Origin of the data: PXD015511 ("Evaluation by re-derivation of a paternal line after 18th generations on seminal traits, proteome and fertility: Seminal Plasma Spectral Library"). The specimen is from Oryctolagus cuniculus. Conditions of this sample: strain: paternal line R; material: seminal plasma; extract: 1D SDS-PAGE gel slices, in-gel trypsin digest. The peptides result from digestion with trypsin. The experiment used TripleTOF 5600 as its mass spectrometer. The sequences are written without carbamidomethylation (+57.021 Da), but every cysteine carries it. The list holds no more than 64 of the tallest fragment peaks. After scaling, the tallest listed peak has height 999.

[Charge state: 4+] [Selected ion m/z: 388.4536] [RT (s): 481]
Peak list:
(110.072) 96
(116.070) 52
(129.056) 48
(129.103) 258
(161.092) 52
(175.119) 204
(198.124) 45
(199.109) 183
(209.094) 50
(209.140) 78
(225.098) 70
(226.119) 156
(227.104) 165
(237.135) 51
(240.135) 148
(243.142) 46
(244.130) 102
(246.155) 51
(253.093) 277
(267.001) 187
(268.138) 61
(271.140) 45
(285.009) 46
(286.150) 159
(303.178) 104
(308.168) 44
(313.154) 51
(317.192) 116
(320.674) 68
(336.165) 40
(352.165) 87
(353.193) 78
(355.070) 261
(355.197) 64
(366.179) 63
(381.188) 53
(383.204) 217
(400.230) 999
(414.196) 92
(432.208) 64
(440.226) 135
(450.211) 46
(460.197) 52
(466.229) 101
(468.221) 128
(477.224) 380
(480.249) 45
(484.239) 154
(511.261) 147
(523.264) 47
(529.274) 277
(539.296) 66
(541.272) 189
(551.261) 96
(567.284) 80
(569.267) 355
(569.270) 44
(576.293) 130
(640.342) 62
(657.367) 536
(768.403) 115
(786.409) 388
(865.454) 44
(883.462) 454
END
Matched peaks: immonium H 110.072; a2 161.092; y1 175.119; internal PQ-CO 198.124; internal PE-CO 199.109; internal PE-H2O 209.094; internal HV-CO 209.140; internal DH-CO 225.098; internal PQ 226.119; internal PE 227.104; internal HV 237.135; internal KD 244.130; internal DH 253.093; y2-NH3 286.150; y2 303.178; y5-NH3 2+ 320.674; internal DHV 352.165; internal PEK 355.197; internal KDH 381.188; y3 400.230; b4-H2O 414.196; b4 432.208; internal SKDH 468.221; internal PEKE 484.239; y4-H2O 511.261; y4 529.274; a5 541.272; b5-H2O 551.261; b10-H2O 2+ 567.284; b5 569.267; b10 2+ 576.293; y5-NH3 640.342; y5 657.367; y6-H2O 768.403; y6 786.409; y7-H2O 865.454; y7 883.462
Call: TSKDHVPEKEPQR (99%)
Modifications: none
Theoretical neutral mass: 1549.7849 Da
Bond coverage: 9 of 12
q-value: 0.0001
Protein match: Semen coagulum protein (SVP200, A0A7M1IL81)
Location: 882-894